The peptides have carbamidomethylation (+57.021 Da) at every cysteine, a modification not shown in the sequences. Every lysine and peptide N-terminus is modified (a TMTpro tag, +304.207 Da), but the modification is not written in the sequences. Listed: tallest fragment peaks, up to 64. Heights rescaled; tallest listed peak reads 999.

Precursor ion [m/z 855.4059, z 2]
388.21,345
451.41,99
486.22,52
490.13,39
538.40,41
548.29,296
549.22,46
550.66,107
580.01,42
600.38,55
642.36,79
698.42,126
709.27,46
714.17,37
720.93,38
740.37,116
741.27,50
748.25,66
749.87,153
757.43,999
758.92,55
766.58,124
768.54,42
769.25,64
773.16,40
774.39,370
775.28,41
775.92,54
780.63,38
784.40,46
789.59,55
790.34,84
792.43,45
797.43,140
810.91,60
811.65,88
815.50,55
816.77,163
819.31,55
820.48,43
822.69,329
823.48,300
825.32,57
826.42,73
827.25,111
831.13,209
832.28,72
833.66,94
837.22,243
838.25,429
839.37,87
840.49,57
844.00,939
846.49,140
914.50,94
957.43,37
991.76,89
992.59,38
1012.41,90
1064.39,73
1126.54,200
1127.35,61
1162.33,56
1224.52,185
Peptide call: T[+79.9663]PDAS[+79.9663]PEPK (0.99)
Modified residues: phosphorylation on T1 and phosphorylation on S5
Precursor error: +0.1 ppm
Bond coverage: 6 of 8
Protein match: 26S proteasome non-ATPase regulatory subunit 1 (Psmd1, Q3TXS7)
Species: Mus musculus
Precursor neutral mass: 1708.797 Da
Peaks accounted for: 388.21 = y4(2+) | 451.41 = y1 | 486.22 = b1 | 548.29 = y2 | 549.22 = y2+i | 600.38 = b3-H3PO4 | 698.42 = b3 | 757.43 = y4-NH3 | 769.25 = b4 | 774.39 = y4 | 775.28 = y4+i | 838.25 = b5-H3PO4 | 839.37 = b5-H3PO4+i | 846.49 = prec-H2O(2+) | 914.50 = y6-H3PO4 | 1012.41 = y6 | 1064.39 = b7-H3PO4 | 1126.54 = y8-H3PO4 | 1127.35 = y8-H3PO4+i | 1162.33 = b7 | 1224.52 = y8

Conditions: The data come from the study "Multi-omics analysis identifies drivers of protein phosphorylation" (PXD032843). Sample source (organism): Mus musculus. Recorded for this sample: strain: Collaborative Cross strains (mixed in multiplex); material: kidney; treatment: fasted 6 hours; extract: Fe-NTA phosphopeptide enrichment; multiplexed samples: male and female mice of 58 Collaborative Cross strains plus pooled reference. Protease used: trypsin. Fragmentation type: CID. MS2 resolution: low (0.5 m/z tolerance).